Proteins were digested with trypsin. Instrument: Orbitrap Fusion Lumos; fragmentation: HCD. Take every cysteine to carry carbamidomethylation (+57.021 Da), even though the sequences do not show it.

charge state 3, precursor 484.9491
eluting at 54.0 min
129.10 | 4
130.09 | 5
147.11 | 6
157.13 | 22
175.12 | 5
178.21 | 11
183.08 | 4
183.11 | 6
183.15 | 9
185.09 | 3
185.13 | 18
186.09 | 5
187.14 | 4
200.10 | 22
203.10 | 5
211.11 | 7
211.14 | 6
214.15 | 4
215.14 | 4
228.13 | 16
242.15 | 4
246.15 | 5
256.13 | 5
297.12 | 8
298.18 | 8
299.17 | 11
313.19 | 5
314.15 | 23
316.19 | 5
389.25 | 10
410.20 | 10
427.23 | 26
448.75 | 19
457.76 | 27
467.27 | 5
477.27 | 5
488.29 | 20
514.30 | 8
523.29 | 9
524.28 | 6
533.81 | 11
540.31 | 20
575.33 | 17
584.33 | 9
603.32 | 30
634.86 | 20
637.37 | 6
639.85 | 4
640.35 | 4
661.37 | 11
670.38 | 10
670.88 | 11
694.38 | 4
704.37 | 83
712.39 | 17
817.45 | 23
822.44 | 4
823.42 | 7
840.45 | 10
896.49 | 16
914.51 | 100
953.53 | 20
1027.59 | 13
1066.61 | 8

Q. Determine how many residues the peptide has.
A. 11 amino acid residues.

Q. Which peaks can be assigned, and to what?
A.
129.10 → y1-H2O+
130.09 → y1-NH3+
147.11 → y1+
157.13 → a2+
185.13 → b2+
389.25 → y2+
477.27 → y6++
524.28 → b9-NH3++
533.81 → y7++
575.33 → y3+
584.33 → y8++
634.86 → y9++
661.37 → y10-H2O++
670.38 → y10++
670.88 → y10++ iso1
694.38 → y4-H2O+
712.39 → y4+
823.42 → y5-NH3+
840.45 → y5+
953.53 → y6+
1066.61 → y7+

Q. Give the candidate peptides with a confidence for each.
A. LATTILQHWK(gg)K
Est. probability: 98%

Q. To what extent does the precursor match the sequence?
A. The theoretical m/z is 484.9489, which gives an error of +0.4 ppm.